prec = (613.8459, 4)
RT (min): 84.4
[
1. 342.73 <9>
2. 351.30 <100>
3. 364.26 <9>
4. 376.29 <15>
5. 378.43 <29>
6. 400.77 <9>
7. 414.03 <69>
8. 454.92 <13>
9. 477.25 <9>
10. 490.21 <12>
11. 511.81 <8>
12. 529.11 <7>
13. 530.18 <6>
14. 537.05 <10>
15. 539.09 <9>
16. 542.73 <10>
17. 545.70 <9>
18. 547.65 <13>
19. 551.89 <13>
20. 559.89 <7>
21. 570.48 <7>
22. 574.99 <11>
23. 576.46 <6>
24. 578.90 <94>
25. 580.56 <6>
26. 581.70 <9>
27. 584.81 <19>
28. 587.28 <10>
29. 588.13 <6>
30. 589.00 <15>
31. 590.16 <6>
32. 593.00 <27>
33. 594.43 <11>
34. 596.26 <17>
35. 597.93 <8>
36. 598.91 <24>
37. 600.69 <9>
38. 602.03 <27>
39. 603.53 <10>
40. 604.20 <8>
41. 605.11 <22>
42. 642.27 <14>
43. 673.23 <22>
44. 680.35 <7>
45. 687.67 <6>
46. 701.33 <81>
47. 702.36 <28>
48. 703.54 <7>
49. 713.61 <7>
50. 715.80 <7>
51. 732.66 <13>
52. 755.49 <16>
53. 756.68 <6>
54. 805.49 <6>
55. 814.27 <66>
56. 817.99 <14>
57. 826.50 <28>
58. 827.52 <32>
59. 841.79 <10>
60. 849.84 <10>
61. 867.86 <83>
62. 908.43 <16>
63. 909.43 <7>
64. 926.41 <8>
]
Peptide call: [+229.1629]-EK[+42.0106]LIAPVAEEEATVPNNK[+229.1629]
How sure: 0.99
Cleavages seen: 9 of 17; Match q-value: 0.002; Stretches of unproven order: E1-I4, P6-V7, E9-T13
Marked peaks: 351.30 [y4 2+], 701.33 [y4], 414.03 [b5 2+], 814.27 [y13 2+], 378.43 [b4 2+], 826.50 [b5], 702.36 [y4 iso1], 755.49 [b4], 376.29 [y1], 490.21 [y2], 587.28 [y3-NH3], 400.77 [y5 2+], 511.81 [b7 2+], 604.20 [y3], 680.35 [y10 2+], 715.80 [y11 2+], 756.68 [b4 iso1]

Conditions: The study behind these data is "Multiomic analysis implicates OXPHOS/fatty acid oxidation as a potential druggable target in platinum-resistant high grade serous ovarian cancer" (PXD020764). Sample species: Homo sapiens. Sample conditions: material: cells; health: high grade serous ovarian cancer; extract: acetyl-lysine peptide enrichment (acetylome); multiplexed conditions: cell line pairs (platinum-sensitive and resistant), carboplatin 8 h, 24 h or vehicle, plus bridge channel. The peptides come from proteins digested with trypsin. Measured on Orbitrap Fusion (CID). Fragment tolerance: 0.5 m/z.